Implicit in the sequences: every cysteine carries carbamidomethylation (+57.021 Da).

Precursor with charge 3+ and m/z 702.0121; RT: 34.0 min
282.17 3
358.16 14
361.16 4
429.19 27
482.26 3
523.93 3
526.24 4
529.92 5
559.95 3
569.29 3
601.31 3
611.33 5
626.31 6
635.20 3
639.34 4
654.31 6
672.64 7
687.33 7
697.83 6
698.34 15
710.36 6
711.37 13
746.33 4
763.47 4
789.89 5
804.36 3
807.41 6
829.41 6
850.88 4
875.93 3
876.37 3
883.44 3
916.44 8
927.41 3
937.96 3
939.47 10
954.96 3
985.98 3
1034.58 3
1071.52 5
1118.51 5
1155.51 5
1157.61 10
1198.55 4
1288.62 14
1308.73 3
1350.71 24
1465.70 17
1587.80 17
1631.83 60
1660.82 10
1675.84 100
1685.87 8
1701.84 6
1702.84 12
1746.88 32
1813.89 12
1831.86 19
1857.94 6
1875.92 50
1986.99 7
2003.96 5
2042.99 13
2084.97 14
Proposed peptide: VEEAPLAPVTAVVDGTSEAPK with an aluminium ion in place of three protons (+23.958 Da) (unlocalised)
Match confidence: 40%
Interpreted peaks: 358.16 -> b3, 429.19 -> b4, 526.24 -> b5, 639.34 -> b6, 697.83 -> y14 2+, 710.36 -> b7, 789.89 -> y16 2+, 807.41 -> b8, 829.41 -> y17-H2O 2+, 927.41 -> y9, 1198.55 -> y12, 1465.70 -> y15, 1660.82 -> b17, 1675.84 -> y17, 1746.88 -> y18, 1857.94 -> y19-H2O, 1875.92 -> y19, 1986.99 -> y20-H2O

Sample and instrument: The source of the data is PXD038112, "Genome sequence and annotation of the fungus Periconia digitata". Sample origin: Periconia digitata. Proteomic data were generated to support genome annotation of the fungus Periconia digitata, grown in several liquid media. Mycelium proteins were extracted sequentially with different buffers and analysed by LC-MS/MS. Recorded for this sample: strain: Y3 (CNCM I-4278); material: mycelium. For digestion, trypsin was used. The spectra were recorded on timsTOF Pro.